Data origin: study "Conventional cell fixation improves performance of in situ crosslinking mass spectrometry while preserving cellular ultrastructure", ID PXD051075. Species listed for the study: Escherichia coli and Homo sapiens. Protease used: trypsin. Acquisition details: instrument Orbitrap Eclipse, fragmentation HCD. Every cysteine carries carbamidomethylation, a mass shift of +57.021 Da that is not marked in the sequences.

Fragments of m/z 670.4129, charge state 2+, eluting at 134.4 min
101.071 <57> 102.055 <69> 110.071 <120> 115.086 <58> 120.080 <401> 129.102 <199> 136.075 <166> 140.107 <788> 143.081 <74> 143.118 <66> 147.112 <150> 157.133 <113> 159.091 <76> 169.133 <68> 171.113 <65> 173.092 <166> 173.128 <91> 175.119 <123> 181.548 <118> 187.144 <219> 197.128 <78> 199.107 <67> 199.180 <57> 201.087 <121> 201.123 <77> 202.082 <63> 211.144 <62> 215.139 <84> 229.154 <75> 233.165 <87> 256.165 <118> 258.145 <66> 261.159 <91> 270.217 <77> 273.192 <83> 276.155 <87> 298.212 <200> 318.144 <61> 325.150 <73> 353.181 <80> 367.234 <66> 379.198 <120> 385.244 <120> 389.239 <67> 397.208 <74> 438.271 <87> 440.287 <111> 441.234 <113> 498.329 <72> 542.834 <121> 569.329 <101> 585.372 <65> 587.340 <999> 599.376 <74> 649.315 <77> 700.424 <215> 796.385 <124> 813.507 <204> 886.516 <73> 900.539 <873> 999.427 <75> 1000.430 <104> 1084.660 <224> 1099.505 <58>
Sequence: AALK(+56.03)SLIPTLEK - high, 90%
Modified residues: propionylation on K4 | Precursor mass error: -0.8 ppm | Backbone bonds with an ion: 9 of 11 | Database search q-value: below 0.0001 | Organism: Homo sapiens | Residues the ladder does not order: P8-T9
Peak assignments:
  147.112 y1
  276.155 y2
  389.239 y3
  587.340 y5
  700.424 y6
  813.507 y7
  900.539 y8
  1084.660 y9
  542.834 y9^2
  599.376 y10^2
  143.081 b2
  256.165 b3
  440.287 b4
  129.102 y1-18
  258.145 y2-18
  569.329 y5-18
  115.086 a2
  367.234 LK(+56.03)S-18 internal
  385.244 LK(+56.03)S internal
  441.234 PTLE internal
  498.329 LK(+56.03)SL internal
  102.055 imm E